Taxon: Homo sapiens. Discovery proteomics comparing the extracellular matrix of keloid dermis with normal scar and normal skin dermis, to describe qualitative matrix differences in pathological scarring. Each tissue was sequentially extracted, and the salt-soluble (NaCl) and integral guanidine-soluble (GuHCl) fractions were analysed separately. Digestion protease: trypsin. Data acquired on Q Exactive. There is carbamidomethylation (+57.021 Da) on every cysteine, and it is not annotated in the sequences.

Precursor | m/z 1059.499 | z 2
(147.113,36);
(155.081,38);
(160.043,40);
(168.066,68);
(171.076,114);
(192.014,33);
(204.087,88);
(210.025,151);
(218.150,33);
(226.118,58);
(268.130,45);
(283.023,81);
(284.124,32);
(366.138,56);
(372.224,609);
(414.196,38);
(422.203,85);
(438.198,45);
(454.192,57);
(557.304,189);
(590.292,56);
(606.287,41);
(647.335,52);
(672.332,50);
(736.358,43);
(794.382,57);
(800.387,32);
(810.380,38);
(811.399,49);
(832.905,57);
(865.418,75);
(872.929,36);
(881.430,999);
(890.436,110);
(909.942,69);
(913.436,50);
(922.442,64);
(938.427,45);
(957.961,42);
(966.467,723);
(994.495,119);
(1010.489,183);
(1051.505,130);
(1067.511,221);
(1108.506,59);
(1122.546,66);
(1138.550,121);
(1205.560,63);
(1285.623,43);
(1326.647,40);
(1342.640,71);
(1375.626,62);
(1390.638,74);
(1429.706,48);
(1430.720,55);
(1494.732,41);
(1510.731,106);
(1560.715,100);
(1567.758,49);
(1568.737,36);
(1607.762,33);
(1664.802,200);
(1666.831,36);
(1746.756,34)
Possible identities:
* GEP(ox)GPPGPAGFAGPP(ox)GADGQPGAK: 75%
Measured neutral mass: 2116.983 Da
Marked peaks:
m/z 147.113: y1
m/z 155.081: internal GP
m/z 171.076: internal P(ox)G
m/z 218.150: y2
m/z 226.118: internal QP
m/z 268.130: internal P(ox)GP
m/z 372.224: y4
m/z 422.203: internal P(ox)GPPG
m/z 454.192: b5
m/z 557.304: y6
m/z 672.332: y7
m/z 800.387: y9
m/z 832.905: y19++
m/z 881.430: y20++
m/z 909.942: y21++
m/z 913.436: y10
m/z 957.961: y22-NH3++
m/z 966.467: y22++
m/z 1010.489: y11
m/z 1067.511: y12
m/z 1108.506: b13
m/z 1138.550: y13
m/z 1205.560: b14
m/z 1285.623: y14
m/z 1342.640: y15
m/z 1375.626: b16
m/z 1510.731: y17
m/z 1567.758: y18
m/z 1664.802: y19
m/z 1746.756: b20